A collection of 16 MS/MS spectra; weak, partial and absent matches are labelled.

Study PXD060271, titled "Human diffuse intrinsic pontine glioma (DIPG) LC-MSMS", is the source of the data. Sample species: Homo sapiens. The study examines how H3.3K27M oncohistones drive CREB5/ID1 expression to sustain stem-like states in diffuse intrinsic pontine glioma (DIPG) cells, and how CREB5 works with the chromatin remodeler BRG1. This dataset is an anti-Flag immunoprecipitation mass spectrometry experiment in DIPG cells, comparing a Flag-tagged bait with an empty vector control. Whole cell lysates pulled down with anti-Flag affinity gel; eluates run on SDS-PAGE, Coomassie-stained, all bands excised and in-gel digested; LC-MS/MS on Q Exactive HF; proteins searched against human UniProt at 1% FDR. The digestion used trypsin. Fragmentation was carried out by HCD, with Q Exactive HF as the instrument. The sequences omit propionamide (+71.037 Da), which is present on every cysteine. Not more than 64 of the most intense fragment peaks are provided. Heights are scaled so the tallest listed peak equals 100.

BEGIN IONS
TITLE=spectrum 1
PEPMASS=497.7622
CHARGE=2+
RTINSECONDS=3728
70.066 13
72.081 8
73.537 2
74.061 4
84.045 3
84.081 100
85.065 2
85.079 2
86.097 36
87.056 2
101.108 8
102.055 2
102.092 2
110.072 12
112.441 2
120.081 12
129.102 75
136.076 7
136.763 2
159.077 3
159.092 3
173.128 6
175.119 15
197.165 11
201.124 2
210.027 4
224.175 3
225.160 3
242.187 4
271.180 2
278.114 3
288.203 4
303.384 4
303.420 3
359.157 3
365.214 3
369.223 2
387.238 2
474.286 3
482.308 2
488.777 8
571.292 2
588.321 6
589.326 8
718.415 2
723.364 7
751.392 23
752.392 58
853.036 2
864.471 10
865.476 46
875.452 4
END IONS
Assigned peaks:
| m/z | ion |
|---|---|
| 175.119 | y1 +R |
| 288.203 | y2 +L |
| 588.321 | y4 +HY |
| 751.392 | y5 +Y |
| 271.180 | y2-NH3 |
| 571.292 | y4-NH3 |
| 101.108 | a1 |
| 84.081 | immonium K-NH3 |
| 86.097 | immonium L/I |
| 110.072 | immonium H |
| 136.076 | immonium Y |
ID: KDYHYLR
Confidence: 0.70
Not ruled out: -

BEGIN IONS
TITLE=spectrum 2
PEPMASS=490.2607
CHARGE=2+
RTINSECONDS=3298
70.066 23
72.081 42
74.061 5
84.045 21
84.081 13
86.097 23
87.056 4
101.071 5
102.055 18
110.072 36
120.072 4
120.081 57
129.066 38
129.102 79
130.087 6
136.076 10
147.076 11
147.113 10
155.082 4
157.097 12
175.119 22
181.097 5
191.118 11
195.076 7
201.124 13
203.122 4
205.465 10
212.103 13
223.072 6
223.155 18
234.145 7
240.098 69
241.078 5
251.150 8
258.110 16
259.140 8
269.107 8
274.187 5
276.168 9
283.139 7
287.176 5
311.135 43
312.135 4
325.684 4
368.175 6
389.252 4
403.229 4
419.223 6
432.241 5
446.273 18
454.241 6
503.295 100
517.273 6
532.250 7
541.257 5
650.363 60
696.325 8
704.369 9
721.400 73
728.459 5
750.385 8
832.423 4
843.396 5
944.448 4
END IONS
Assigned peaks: no ion series assigned
ID: no confident match

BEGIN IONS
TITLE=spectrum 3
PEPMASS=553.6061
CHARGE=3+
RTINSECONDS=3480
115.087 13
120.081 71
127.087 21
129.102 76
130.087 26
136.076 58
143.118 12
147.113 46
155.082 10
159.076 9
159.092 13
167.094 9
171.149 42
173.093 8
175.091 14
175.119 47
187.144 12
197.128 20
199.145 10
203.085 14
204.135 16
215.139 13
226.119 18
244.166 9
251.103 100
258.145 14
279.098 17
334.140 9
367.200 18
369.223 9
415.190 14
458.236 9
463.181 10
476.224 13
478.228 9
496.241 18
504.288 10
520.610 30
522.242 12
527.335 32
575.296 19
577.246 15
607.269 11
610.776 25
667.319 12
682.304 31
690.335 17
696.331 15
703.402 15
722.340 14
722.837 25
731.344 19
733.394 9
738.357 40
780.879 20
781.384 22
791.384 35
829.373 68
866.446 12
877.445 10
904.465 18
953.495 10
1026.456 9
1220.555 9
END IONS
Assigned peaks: no ion series assigned
ID: unassigned

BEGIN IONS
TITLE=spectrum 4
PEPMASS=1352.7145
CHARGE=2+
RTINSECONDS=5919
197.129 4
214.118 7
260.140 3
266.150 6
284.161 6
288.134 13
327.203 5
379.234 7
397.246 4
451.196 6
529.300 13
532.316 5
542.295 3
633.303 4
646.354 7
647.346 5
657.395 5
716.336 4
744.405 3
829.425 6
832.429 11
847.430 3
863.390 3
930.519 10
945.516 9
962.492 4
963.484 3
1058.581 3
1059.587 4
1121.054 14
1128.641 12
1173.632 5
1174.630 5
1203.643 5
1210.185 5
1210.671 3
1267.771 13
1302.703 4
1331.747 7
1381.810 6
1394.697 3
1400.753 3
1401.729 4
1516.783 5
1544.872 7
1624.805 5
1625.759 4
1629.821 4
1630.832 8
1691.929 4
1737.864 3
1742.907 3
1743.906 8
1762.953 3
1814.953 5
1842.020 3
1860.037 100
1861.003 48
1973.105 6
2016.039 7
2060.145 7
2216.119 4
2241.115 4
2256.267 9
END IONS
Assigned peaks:
| m/z | ion |
|---|---|
| 962.492 | y8 |
| 1302.703 | y11 +IVQ |
| 1516.783 | y13 +VD |
| 1742.907 | b14 |
ID: FQQRIFDPRVDIVQAAWSPFQR
Confidence: 0.35
Not ruled out: -

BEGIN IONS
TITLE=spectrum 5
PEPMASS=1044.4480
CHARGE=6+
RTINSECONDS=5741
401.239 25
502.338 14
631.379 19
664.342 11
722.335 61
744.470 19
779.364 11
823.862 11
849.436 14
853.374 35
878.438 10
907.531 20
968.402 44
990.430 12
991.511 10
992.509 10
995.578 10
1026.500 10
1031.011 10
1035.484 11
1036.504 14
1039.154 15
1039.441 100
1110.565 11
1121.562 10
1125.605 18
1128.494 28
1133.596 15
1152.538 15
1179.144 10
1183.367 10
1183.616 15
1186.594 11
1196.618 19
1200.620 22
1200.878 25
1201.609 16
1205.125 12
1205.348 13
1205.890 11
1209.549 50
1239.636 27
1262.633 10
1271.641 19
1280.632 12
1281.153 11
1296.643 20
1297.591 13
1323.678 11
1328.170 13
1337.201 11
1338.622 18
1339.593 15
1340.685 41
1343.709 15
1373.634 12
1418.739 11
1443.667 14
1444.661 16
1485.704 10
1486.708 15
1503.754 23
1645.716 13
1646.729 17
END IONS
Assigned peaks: no ion series assigned
ID: none found

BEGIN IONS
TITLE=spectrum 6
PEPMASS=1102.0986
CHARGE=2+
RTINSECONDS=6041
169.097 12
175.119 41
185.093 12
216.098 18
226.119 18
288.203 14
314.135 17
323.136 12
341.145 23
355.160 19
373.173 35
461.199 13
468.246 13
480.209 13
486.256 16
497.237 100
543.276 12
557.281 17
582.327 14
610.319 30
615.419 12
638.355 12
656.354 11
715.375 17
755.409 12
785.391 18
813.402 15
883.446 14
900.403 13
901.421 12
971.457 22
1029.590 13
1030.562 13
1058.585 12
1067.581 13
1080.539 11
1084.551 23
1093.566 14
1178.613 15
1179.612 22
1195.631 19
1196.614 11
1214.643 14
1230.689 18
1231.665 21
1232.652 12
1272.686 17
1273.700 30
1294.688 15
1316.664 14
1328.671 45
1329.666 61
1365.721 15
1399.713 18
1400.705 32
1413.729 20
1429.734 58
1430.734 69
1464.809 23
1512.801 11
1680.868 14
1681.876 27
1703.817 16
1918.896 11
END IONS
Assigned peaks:
| m/z | ion |
|---|---|
| 175.119 | y1 +R |
| 288.203 | y2 +L |
| 1316.664 | b11 |
| 1430.734 | b13 +GG |
| 1703.817 | b15 +VC |
| 1093.566 | precursor-NH3++ |
ID: MISYNGKLYVFGGVCVILR
Confidence: 0.30
Not ruled out: -

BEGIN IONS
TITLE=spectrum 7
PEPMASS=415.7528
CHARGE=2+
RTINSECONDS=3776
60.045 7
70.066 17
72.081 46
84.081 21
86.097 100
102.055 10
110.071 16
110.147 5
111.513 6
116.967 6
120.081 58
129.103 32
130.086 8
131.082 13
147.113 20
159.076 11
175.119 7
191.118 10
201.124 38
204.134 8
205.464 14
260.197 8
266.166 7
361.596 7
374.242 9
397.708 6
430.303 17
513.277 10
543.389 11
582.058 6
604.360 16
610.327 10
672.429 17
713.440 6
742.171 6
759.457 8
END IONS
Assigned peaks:
| m/z | ion |
|---|---|
| 147.113 | y1 +K |
| 260.197 | y2 +L |
| 430.303 | y4 +LG |
| 543.389 | y5 +I |
| 672.429 | y6 +E |
| 759.457 | y7 +S |
| 159.076 | b2 +AS |
| 129.103 | y1-H2O |
| 130.086 | y1-NH3 |
| 131.082 | a2 |
| 60.045 | immonium S |
| 84.081 | immonium K-NH3 |
| 86.097 | immonium L/I |
| 102.055 | immonium E |
ID: ASEILGLK
Confidence: 0.95
Not ruled out: -
Modifications: none; Intensity explained: 48%; Protein match: Leucine zipper putative tumor suppressor 1 (LZTS1, Q9Y250)

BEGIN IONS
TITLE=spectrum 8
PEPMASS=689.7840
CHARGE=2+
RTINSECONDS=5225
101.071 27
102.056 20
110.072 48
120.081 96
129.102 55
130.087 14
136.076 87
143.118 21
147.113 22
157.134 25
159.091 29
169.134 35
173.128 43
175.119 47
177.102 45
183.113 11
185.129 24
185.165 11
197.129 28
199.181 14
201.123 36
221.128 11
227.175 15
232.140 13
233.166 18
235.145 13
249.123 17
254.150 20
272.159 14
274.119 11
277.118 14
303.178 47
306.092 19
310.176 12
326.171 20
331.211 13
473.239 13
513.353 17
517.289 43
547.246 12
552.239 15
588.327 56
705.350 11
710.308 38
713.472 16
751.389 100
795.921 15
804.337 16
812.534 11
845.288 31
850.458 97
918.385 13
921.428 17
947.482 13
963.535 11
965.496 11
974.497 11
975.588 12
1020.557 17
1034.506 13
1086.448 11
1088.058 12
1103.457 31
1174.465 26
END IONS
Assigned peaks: no ion series assigned
ID: unidentified

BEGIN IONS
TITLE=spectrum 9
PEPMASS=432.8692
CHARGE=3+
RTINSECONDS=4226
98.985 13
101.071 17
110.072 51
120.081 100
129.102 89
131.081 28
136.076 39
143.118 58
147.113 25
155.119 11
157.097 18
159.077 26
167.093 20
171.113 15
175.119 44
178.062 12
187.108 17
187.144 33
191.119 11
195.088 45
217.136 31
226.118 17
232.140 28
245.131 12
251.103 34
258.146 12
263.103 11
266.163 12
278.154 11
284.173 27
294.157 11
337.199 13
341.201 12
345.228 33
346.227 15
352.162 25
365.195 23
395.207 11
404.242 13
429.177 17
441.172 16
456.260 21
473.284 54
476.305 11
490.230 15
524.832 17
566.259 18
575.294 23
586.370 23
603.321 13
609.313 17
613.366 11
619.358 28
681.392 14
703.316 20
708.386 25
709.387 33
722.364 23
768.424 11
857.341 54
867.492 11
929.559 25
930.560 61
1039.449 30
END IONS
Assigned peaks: no ion series assigned
ID: unassigned

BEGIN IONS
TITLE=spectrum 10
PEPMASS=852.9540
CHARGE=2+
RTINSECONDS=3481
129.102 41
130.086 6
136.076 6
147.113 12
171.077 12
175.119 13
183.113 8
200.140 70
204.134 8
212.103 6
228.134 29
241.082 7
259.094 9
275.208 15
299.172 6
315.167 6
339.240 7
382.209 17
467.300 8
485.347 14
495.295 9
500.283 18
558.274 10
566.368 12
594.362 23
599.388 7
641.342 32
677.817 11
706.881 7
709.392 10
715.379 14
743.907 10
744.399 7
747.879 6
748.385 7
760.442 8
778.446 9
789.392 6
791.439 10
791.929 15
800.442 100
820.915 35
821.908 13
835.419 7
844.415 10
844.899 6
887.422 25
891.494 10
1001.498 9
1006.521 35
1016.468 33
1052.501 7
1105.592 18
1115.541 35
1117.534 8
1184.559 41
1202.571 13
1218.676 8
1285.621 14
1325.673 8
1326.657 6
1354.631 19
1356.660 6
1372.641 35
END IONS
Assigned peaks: no ion series assigned
ID: no peptide assigned

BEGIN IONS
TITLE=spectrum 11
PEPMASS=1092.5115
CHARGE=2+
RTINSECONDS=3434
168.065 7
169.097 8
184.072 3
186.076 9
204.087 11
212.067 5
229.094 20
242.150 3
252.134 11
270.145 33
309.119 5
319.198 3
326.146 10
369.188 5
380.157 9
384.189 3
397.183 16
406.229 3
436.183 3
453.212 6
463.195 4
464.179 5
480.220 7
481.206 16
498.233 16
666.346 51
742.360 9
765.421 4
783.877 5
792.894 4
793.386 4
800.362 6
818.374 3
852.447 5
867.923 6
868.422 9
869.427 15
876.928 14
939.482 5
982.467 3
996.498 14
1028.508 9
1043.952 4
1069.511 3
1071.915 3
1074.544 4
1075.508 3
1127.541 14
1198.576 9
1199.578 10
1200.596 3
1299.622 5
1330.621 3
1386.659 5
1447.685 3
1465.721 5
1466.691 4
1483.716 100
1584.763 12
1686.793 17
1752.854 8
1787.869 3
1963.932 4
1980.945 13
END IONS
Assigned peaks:
| m/z | ion |
|---|---|
| 319.198 | y3 +ATK |
| 666.346 | y6 +M(ox)SL |
| 765.421 | y7 +V |
| 852.447 | y8 +S |
| 939.482 | y9 +S |
ID: QQGEQICWGGSSSVM(ox)SLATK
Confidence: 0.50
Not ruled out: -

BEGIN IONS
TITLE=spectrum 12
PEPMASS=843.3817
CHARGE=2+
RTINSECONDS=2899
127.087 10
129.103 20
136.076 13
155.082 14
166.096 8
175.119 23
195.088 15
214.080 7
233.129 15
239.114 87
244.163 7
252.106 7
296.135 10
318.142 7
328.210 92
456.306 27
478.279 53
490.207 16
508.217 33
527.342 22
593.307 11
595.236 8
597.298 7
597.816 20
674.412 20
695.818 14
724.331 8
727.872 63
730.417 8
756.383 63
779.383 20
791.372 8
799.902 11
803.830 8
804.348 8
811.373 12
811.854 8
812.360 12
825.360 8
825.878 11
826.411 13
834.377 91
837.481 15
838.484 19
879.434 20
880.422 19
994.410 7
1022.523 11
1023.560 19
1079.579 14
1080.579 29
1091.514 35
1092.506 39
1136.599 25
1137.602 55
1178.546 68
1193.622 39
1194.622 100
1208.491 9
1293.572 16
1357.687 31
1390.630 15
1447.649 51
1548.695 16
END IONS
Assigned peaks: no ion series assigned
ID: no confident match

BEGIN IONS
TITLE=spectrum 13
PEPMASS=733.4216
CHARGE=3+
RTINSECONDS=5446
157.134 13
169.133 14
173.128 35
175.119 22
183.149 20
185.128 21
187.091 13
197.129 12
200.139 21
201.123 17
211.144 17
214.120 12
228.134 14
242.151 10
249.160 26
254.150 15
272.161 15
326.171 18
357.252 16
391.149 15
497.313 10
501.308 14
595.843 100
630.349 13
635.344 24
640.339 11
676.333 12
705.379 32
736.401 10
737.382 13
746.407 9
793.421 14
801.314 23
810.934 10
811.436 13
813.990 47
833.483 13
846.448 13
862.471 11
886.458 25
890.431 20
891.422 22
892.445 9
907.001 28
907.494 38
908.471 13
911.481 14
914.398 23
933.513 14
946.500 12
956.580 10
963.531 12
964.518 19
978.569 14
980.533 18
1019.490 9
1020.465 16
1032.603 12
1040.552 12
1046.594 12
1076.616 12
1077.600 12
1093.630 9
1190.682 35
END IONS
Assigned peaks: no ion series assigned
ID: no reliable match

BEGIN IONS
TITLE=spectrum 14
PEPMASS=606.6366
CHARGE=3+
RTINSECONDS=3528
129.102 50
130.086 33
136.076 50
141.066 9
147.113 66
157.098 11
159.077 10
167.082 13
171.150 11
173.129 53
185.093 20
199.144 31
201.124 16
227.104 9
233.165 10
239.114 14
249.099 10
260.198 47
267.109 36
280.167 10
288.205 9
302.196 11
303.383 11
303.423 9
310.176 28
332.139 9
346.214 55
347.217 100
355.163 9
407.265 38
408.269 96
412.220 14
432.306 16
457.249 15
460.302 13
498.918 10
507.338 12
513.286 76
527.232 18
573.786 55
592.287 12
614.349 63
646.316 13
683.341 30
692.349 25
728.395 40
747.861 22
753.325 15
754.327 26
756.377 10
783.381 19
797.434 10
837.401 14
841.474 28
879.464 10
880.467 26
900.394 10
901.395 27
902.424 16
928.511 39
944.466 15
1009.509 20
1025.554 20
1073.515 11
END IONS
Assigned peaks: no ion series assigned
ID: no peptide assigned

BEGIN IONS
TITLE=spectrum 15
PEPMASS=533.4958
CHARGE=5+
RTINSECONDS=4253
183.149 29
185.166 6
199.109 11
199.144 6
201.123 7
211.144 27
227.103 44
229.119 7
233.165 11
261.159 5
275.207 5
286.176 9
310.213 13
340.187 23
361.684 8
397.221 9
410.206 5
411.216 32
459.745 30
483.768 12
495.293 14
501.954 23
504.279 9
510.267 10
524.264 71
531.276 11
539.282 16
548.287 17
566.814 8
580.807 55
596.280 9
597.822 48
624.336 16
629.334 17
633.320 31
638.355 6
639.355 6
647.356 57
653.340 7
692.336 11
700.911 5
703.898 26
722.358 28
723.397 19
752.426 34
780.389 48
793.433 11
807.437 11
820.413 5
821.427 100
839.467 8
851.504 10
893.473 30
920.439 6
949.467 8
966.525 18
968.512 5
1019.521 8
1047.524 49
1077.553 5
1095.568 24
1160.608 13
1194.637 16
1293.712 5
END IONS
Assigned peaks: no ion series assigned
ID: none found

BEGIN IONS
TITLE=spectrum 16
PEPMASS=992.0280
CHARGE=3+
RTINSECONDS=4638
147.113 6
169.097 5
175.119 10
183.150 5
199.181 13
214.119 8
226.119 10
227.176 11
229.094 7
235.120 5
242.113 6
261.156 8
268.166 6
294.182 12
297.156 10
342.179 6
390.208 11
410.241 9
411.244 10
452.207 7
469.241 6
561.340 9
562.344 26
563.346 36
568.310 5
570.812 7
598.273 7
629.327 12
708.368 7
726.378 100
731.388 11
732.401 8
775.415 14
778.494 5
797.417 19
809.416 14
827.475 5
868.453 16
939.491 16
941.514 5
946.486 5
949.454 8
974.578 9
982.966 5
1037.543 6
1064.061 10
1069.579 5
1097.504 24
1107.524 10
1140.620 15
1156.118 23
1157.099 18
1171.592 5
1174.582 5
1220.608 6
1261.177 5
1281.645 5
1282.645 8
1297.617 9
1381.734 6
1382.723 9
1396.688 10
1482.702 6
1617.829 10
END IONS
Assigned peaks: no ion series assigned
ID: no peptide assigned